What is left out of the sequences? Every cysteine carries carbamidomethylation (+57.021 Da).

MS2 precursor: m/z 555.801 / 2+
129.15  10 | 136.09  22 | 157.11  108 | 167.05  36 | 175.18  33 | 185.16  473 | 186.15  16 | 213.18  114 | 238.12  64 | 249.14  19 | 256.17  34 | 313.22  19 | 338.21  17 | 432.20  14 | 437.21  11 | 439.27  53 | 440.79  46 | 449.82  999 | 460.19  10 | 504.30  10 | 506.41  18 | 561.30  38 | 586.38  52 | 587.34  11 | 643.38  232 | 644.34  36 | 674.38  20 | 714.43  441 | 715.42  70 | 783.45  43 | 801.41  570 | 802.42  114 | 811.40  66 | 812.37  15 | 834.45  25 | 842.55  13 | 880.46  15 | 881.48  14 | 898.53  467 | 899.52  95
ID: VLPSAGFTYR
Chance of being right: 99%
Next best: none
Modified residues: none | Monoisotopic mass: 1109.5869 Da | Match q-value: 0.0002 | Order not fixed by the main ion series: V1-L2
Identified fragments: 136.09: Imm-Y; 157.11: y1-18; 175.18: y1; 185.16: a2; 213.18: b2; 338.21: y2; 439.27: y3; 440.79: y8-18^2; 449.82: y8^2; 586.38: y4; 587.34: y4 13C; 643.38: y5; 644.34: y5 13C; 714.43: y6; 715.42: y6 13C; 783.45: y7-18; 801.41: y7; 802.42: y7 13C; 898.53: y8; 899.52: y8 13C

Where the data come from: The study covers Rhizobium sp. Leaf68 and Sphingomonas sp. Leaf257. Protease: trypsin. Mass spectrometer: Orbitrap Fusion. Fragmentation method: HCD. The fragment scans are low resolution (about ±0.5 m/z).